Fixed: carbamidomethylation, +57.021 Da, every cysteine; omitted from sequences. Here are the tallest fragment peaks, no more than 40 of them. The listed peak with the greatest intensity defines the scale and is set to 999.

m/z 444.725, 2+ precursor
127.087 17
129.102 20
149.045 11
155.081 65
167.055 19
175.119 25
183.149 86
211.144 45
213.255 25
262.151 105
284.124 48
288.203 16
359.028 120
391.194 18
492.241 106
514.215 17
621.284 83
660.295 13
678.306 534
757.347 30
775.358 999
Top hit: LPGETESR 99%
Modified residues: none
Chemical formula: C36H61N11O15
Monoisotopic mass: 887.4349 Da
Share of listed intensity explained: 91%
Bonds covered: 7 of 7
Annotation:
y1 175.119
y2 262.151
y3 391.194
y4 492.241
y5 621.284
y6 678.306
y7 775.358
b2 211.144
y6-H2O 660.295
y7-H2O 757.347
a2 183.149
internal PG-CO 127.087
internal PG 155.081
internal PGE 284.124
internal PGETE 514.215

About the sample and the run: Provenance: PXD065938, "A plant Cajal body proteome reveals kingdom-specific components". The origin of the sample is Nicotiana benthamiana. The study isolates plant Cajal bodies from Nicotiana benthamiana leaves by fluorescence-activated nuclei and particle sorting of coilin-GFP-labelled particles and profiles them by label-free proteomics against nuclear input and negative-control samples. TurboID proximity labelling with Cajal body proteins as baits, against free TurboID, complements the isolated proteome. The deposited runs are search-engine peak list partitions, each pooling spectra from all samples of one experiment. Recorded for this sample: material: leaf; extract: streptavidin-enriched biotinylated proteins; treatment: biotin labelling; method: Q Exactive HF, top7; pooled peak list. Digest: trypsin. Processing: isotope clusters collapsed and converted to charge 1; other peaks left as measured.